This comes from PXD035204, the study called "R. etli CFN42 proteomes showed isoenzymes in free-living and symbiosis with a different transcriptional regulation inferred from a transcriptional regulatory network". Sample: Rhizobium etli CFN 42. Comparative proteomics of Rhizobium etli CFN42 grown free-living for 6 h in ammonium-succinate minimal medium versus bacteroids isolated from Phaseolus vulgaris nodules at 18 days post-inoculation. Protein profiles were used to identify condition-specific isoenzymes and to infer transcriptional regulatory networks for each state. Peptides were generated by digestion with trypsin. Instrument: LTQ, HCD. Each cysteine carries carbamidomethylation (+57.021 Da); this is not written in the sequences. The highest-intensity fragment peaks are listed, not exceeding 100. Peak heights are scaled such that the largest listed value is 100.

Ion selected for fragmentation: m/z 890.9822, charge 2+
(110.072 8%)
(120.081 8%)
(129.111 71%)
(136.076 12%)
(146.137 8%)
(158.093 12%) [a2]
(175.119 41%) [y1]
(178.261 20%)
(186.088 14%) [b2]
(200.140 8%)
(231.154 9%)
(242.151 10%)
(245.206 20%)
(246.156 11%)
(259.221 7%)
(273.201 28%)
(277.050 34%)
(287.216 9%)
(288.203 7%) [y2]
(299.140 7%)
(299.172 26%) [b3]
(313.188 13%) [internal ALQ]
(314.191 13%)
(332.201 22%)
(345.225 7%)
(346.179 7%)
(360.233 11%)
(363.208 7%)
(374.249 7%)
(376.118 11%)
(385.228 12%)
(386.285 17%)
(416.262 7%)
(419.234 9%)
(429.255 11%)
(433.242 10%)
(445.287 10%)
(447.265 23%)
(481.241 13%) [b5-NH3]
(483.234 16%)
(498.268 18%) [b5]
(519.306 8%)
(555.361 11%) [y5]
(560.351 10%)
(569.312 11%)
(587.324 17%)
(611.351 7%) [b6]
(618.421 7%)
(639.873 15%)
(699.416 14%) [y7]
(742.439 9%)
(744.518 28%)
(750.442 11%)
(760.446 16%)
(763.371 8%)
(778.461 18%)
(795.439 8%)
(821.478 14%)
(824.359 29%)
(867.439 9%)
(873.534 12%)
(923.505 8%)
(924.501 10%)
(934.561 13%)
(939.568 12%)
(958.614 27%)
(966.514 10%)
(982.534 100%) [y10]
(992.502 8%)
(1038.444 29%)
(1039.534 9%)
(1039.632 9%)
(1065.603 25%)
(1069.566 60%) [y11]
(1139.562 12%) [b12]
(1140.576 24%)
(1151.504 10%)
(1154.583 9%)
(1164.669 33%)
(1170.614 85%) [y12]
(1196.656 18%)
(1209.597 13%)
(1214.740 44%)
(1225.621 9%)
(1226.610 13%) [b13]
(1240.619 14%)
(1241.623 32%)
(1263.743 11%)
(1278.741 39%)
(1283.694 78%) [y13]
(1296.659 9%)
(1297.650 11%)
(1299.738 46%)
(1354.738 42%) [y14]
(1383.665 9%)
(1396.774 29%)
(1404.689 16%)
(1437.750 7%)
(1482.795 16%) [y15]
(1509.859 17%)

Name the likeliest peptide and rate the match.
NALQALTSPGEGSPGIIR
Match probability: 99%